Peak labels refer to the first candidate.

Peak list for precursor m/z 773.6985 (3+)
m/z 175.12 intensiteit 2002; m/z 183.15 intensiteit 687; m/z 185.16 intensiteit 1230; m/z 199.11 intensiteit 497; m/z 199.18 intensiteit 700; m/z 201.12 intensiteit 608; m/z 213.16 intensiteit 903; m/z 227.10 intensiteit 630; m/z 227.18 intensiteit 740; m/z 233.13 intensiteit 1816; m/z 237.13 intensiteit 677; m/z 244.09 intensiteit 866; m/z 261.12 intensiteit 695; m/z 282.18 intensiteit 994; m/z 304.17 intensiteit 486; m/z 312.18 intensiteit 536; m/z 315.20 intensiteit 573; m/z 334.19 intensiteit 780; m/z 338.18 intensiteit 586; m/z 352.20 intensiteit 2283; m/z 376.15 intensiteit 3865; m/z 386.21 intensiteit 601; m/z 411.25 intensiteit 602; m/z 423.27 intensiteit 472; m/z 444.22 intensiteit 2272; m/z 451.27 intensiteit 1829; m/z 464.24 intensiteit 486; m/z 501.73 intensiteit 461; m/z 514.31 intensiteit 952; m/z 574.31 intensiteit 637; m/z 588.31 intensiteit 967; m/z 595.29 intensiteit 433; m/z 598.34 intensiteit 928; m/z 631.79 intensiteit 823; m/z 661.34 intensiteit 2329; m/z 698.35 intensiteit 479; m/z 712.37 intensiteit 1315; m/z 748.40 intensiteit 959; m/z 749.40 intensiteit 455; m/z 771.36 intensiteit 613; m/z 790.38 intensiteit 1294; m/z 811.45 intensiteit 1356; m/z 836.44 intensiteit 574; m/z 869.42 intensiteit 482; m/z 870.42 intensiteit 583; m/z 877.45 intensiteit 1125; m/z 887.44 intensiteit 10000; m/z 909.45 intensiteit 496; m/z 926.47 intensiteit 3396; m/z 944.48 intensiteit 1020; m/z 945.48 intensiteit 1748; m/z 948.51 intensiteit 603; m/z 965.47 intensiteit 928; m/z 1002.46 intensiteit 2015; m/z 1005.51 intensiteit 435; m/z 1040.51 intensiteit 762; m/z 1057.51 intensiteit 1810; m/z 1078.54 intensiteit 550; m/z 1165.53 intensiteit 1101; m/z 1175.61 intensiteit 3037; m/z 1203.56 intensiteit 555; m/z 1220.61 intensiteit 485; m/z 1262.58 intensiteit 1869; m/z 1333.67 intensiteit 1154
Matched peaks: 887.44 is y7; 376.15 is int. PYD; 926.47 is b8; 661.34 is y5; 352.20 is b3; 444.22 is y7++; 1002.46 is y8; 175.12 is y1; 1262.58 is y10; 451.27 is b4; 233.13 is int. PY-CO; 1057.51 is b9; 811.45 is b7; 712.37 is b6; 790.38 is y6; 1165.53 is y9; 598.34 is b5; 631.79 is y10++; 334.19 is b3-H2O; 261.12 is int. PY; 237.13 is int. HV; 574.31 is y4; 227.10 is int. PE; 411.25 is y3; 338.18 is int. THV; 870.42 is y7-NH3; 312.18 is y2; 199.11 is int. PE-CO; 909.45 is b8-NH3; 869.42 is y7-H2O; 423.27 is a4; 501.73 is y8++
Peptide: ITHVFNVDMPYDPESYVHR (secure)
Formula: C105H151N27O31S
Monoisotopic mass: 2318.0790 Da
Backbone bonds with an ion: 16 of 18
Measured neutral mass: 2318.074 Da
Stretches of unproven order: I1-H3

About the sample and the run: Digest: trypsin. The measurements were made on Q Exactive.